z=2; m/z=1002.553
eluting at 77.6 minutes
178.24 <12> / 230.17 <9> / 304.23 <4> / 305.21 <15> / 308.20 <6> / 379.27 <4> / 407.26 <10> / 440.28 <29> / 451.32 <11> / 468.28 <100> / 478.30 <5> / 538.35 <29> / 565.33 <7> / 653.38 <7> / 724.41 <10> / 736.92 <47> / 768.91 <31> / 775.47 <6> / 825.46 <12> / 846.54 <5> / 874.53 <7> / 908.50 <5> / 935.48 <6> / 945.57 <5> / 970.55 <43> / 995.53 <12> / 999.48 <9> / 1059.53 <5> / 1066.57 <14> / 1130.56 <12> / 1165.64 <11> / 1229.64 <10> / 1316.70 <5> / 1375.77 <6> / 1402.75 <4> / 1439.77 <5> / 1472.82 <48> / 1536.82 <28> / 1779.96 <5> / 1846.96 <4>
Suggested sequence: [+304.2071]-YPPIVASM[+15.9949]TADSK[+304.2071]
Confidence: 0.99
Formula: C77[13C]14H148N16[15N]4O27S
Calculated monoisotopic mass: 2003.0895 Da
Matched intensity: 90%
From protein: Large ribosomal subunit protein mL65 (MRPS30, Q9NP92)
Position in protein: 44-56
Fragment matches: y1 451.32, y2 538.35, y3 653.38, y4 724.41, y5 825.46, y7 1059.53, y8 1130.56, y9 1229.64, y11 1439.77, y12 1536.82, y12++ 768.91, b1 468.28, b2 565.33, b4 775.47, b5 874.53, b6 945.57, y6-CH4SO 908.50, y7-CH4SO 995.53, y8-CH4SO 1066.57, y9-CH4SO 1165.64, y11-CH4SO 1375.77, y12-CH4SO 1472.82, y12-CH4SO++ 736.92, b11-CH4SO 1402.75, a1 440.28, a5 846.54, precursor-CH4SO++ 970.55, internal-PPI 308.20, internal-PPIV 407.26, internal-PPIVA 478.30, intact tag 305.21

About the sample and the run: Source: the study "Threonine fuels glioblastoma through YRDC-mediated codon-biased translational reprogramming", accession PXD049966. Sample source (organism): Homo sapiens. Sample conditions: strain: GSC456; material: glioblastoma stem cells; health: glioblastoma; fraction: 04. Proteolytic enzyme: trypsin. MS2 spectra: HCD, acquired on Orbitrap Fusion Lumos.